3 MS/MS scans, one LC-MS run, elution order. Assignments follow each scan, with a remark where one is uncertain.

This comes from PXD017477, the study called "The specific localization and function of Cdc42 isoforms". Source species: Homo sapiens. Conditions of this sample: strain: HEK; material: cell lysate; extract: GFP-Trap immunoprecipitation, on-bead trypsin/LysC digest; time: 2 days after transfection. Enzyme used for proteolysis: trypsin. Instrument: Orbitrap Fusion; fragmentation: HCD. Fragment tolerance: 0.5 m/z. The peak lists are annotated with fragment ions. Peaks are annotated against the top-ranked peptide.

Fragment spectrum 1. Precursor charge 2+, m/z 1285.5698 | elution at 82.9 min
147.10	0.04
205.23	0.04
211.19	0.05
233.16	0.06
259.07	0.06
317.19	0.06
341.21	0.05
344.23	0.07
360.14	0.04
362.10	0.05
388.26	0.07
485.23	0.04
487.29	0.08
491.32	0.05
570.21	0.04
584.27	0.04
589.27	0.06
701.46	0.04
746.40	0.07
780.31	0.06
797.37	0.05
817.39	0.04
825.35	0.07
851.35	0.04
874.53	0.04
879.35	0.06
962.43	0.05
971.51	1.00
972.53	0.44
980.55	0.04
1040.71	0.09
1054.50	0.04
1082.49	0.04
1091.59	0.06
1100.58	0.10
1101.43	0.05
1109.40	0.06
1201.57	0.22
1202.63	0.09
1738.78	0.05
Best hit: unassigned
Observed mass: 2569.125 Da

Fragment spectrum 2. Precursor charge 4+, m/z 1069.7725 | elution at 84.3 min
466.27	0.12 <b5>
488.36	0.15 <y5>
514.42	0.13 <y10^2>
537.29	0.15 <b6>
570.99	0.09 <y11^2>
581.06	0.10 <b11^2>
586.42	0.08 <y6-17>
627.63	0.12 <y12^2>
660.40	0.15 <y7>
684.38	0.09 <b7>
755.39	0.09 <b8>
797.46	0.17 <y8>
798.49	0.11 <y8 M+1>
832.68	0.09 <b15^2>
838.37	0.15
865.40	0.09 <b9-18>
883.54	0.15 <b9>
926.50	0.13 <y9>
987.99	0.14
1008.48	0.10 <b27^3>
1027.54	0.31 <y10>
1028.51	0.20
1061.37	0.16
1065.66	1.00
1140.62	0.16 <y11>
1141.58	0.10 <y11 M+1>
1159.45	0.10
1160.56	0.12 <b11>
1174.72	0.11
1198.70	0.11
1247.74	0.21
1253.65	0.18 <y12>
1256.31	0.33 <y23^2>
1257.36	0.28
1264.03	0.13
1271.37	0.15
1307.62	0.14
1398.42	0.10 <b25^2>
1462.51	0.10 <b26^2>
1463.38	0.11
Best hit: EGAAHAFAQYNLDQFTPVKIEGYEDQVLITEHGDLGNGK picked at isotope +1
Chance of being right: 0.90
Calculated mass: 4274.0556 Da
Backbone bonds with an ion: 17 of 38
Protein: F-actin-capping protein subunit alpha-2 (CAPZA2, P47755)
Protein positions: 48-86
Protein's organism: Homo sapiens
Observed mass: 4275.061 Da (M+1 peak)

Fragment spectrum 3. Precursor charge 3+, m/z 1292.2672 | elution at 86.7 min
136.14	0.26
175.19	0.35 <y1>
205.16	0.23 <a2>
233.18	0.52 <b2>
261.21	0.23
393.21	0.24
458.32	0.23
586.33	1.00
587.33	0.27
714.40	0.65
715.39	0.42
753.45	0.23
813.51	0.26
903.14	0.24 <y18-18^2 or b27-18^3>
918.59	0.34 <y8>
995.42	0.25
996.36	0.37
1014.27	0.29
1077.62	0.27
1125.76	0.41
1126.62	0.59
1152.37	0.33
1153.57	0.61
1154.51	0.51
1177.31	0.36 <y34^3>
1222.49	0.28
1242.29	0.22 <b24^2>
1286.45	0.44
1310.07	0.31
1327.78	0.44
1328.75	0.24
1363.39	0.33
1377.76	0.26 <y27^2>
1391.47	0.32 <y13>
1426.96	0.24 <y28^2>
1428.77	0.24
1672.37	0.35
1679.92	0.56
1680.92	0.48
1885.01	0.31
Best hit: TMIGEPMNFVHLTHIGSGEMGAGDGLAMTGAVQEQMR picked at isotope +1
Chance of being right: 0.35
Alternatives: TMIGEPMN(+0.98)FVHLTHIGSGEMGAGDGLAMTGAVQEQMR [0.15]
The 1 Da shift has two readings: isotope or deamidation.
Observed mass: 3873.780 Da (M+1 peak)